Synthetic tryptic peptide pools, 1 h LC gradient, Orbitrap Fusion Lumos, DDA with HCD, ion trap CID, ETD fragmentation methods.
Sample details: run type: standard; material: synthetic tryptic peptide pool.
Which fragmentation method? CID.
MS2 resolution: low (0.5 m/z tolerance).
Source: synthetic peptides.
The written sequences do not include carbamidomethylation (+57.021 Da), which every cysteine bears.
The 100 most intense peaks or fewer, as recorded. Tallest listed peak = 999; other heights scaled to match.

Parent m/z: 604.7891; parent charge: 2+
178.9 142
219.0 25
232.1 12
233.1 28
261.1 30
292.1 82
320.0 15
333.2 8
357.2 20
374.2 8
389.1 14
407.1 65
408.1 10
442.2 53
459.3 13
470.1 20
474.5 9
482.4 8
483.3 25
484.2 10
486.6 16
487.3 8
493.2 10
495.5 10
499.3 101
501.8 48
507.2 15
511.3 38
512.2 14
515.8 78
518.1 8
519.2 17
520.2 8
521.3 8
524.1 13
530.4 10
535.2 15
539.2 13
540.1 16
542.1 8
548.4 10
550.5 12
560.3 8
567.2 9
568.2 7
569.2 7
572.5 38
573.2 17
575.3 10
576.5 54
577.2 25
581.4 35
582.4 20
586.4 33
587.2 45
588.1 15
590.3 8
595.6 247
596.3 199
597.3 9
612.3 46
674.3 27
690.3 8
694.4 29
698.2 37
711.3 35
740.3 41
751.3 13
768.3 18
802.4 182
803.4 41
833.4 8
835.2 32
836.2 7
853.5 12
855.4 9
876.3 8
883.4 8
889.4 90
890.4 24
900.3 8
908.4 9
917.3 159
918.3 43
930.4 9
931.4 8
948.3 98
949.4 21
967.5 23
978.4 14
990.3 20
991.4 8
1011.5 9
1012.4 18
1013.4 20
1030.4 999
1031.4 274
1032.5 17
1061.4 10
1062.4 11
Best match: FILHYQDLC 90%
Modified residues: only the fixed ones
Chemical formula: C56H81N13O15S
Theoretical neutral mass: 1207.5696 Da
Mass error: -4.9 ppm
Share of listed intensity explained: 63%
Bonds covered: 7 of 8
Specificity: one end was not made by the enzyme
Marked peaks: 178.9 (y1); 233.1 (a2); 261.1 (b2); 292.1 (y2); 357.2 (b3-NH3); 407.1 (y3); 408.1 (y3 M+1); 483.3 (a4); 511.3 (b4); 512.2 (b4 M+1); 595.6 (precursor-H2O++); 674.3 (b5); 698.2 (y5); 802.4 (b6); 803.4 (b6 M+1); 835.2 (y6); 836.2 (y6 M+1); 889.4 (a7); 917.3 (b7); 918.3 (b7 M+1); 948.3 (y7); 949.4 (y7 M+1); 1013.4 (b8-NH3); 1030.4 (b8); 1031.4 (b8 M+1)